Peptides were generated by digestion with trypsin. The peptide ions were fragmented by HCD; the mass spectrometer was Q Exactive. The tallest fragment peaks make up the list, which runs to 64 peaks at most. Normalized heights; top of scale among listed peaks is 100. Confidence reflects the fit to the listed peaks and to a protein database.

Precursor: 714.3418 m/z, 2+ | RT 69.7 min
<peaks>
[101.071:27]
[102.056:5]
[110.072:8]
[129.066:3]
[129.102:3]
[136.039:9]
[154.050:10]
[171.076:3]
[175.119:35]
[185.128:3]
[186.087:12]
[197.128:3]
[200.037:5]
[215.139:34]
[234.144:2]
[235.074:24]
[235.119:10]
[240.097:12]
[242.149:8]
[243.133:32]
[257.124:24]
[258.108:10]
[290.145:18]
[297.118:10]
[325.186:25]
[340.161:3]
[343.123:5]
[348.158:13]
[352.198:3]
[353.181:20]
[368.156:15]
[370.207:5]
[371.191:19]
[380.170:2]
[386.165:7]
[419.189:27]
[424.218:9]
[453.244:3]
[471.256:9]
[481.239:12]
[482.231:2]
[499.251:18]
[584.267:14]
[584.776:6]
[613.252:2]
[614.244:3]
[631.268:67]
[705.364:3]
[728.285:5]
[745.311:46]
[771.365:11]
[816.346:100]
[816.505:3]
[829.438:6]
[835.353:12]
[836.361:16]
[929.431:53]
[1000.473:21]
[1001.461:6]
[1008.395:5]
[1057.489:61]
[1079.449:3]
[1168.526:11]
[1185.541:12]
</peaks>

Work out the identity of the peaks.
y1+ +R 175.119, y2+ +D 290.145, y3+ +E 419.189, y5+ +PD 631.268, y6+ +N 745.311, y7+ +A 816.346, y8+ +I 929.431, y9+ +A 1000.473, y10+ +G 1057.489, y11+ +Q 1185.541, b2+ +LE 243.133, b3+ +Q 371.191, b5+ +GA 499.251, y5-H2O+ 613.252, y5-NH3+ 614.244, y6-NH3+ 728.285, y11-NH3+ 1168.526, y11-H2O++ 584.267, b3-H2O+ 353.181, b5-H2O+ 481.239, a2+ 215.139, a5+ 471.256, int GA 129.066, int AI 185.128, int QG 186.087, int EQ-H2O 240.097, int GAI 242.149, int QGA 257.124, int EQ 258.108, int QGAI 370.207, int EQGA 386.165, Imm-Q 101.071, Imm-E 102.056

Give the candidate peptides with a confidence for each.
  LEQGAIANPDEDR (prob. 0.99)

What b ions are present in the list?
b2, b3 and b5.

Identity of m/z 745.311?
What appears at m/z 745.311 is y6+, namely the last 6 residues (NPDEDR), charge 1+.